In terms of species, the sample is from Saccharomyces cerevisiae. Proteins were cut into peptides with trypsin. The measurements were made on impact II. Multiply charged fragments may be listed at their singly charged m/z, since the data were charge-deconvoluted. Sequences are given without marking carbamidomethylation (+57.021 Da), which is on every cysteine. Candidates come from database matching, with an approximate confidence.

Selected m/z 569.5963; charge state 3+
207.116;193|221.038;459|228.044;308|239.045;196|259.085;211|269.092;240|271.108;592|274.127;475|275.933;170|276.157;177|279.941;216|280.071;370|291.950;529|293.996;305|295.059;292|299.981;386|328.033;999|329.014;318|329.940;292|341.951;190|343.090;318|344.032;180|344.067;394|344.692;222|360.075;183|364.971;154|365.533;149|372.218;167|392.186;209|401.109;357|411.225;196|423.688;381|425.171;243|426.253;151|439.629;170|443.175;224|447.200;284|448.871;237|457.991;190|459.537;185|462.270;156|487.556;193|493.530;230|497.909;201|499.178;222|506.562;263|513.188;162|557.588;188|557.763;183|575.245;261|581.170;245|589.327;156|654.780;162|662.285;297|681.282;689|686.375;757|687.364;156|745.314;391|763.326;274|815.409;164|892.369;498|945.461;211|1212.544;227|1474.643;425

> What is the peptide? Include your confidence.
SRDSESTEEPVVDEK (99%)

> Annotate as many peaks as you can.
276.157  y2
575.245  b5
589.327  y5
686.375  y6
745.314  b7-H2O
763.326  b7
892.369  b8

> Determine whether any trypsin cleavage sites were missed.
1, namely after R2.

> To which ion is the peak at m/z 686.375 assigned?
m/z 686.375 is assigned as y6, that is, the last 6 residues (PVVDEK), charge 1+.

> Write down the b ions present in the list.
b5, b7 and b8.

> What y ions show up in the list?
y2, y5 and y6.